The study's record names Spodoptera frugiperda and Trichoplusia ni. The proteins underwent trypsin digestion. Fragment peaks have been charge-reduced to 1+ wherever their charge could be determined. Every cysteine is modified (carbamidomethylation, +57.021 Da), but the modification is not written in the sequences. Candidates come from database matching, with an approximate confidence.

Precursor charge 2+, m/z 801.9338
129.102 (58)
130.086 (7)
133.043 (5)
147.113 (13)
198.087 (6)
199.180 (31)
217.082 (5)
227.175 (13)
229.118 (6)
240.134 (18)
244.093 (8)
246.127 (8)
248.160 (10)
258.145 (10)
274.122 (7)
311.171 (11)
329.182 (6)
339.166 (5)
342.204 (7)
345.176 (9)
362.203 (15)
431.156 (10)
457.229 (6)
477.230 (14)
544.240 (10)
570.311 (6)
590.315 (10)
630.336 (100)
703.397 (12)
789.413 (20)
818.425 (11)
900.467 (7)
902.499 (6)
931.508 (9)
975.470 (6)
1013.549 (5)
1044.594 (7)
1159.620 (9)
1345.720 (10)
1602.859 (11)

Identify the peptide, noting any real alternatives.
1. KESVDLLDLLDNTK, probability 99%

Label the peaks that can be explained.
147.113 [y1], 248.160 [y2], 362.203 [y3], 477.230 [y4], 590.315 [y5], 703.397 [y6], 818.425 [y7], 931.508 [y8], 1044.594 [y9], 1159.620 [y10], 1345.720 [y12], 258.145 [b2], 345.176 [b3], 900.467 [b8], 1013.549 [b9], 129.102 [y1-H2O], 130.086 [y1-NH3], 240.134 [b2-H2O], 1602.859 [p], 342.204 [int DLL], 457.229 [int DLLD]

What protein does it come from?
SFRICE_007081 (SFRICE_007081, A0A2H1VPT0, Spodoptera frugiperda), residues 168 to 181; the same sequence is also encoded elsewhere (other genes: 1).

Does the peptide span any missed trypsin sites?
Uncut after K1; total 1.

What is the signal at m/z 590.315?
It is y5 at m/z 590.315: the last 5 residues (LDNTK), charge 1+.

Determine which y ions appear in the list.
y1, y2, y3, y4, y5, y6, y7, y8, y9, y10 and y12.